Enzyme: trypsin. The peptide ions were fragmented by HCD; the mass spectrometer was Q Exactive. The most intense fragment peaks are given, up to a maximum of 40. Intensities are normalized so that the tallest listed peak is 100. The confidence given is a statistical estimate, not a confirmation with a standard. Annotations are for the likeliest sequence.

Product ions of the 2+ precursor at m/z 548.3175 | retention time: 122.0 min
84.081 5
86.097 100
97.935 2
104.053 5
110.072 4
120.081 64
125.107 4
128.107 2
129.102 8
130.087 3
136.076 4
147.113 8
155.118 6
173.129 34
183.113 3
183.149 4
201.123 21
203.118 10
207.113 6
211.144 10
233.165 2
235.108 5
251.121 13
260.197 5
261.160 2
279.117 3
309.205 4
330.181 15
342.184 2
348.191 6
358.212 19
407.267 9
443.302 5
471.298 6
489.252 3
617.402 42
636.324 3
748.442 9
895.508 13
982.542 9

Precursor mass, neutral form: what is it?
It comes to 1094.620 Da, via (m/z − 1.00728) × 2.

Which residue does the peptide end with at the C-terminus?
That is lysine (K).

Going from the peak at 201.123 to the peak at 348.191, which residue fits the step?
That is a gap of 147.068, so it matches phenylalanine (F) (residue mass 147.068).

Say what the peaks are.
y1 +K: 147.113
y2 +I: 260.197
y3 +F: 407.267
y5 +PL: 617.402
y5^2+: 309.205
y6 +M: 748.442
y7 +F: 895.508
y8 +S: 982.542
b2 +LS: 201.123
b3 +F: 348.191
y1-18: 129.102
y1-17: 130.087
b2-18: 183.113
b3-18: 330.181
a2: 173.129
internal PL-28: 183.149
internal SF-28: 207.113
internal PL: 211.144
internal LF-28: 233.165
internal SF: 235.108
internal FM-28: 251.121
internal LF: 261.160
internal FM: 279.117
internal MPL: 342.184
internal PLF: 358.212
internal PLFI: 471.298
internal FMPL: 489.252
immonium K-17: 84.081
immonium L/I: 86.097
immonium M: 104.053
immonium F: 120.081

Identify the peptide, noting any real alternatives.
LSFMPLFIK
Assignment confidence: 99%

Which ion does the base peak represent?
That peak, m/z 86.097, is immonium L/I: the immonium ion of leucine or isoleucine.

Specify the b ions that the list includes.
b2 and b3.

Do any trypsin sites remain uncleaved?
No.